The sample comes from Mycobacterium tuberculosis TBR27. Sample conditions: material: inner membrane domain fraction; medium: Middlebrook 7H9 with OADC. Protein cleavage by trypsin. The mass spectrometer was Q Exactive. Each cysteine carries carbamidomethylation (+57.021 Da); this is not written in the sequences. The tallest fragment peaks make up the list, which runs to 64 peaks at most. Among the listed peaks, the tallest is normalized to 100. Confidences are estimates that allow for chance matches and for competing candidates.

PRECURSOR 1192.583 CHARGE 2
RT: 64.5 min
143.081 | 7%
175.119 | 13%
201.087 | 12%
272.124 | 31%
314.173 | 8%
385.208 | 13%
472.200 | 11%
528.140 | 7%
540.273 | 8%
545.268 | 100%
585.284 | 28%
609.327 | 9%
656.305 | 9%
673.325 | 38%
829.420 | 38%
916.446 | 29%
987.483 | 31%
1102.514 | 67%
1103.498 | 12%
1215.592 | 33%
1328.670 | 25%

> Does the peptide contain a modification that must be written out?
None.

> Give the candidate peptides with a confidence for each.
AAEIAELNDELIDASGVQPTGDR
Certainty: 99%
Other candidates: n/a

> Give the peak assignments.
{"y1 +R": 175.12, "y5": 545.27, "y6 +Q": 673.33, "y8 +GV": 829.42, "y9 +S": 916.45, "y10 +A": 987.48, "y11 +D": 1102.51, "y12 +I": 1215.59, "y13 +L": 1328.67, "b2 +AA": 143.08, "b3 +E": 272.12, "b4 +I": 385.21, "b6 +AE": 585.28, "y6-NH3": 656.31, "int. AE": 201.09, "int. AEI": 314.17, "int. ELND": 472.20}

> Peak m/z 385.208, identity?
m/z 385.208 is due to b4, that is, the first 4 residues (AAEI), charge 1+.

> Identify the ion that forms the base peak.
The peak at m/z 545.268 belongs to y5, i.e. the last 5 residues (PTGDR), charge 1+.

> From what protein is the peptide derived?
DUF2071 domain-containing protein (CAB90_02150, A0A2I7W824), residues 216 to 238; number of other genes with the same peptide: 5.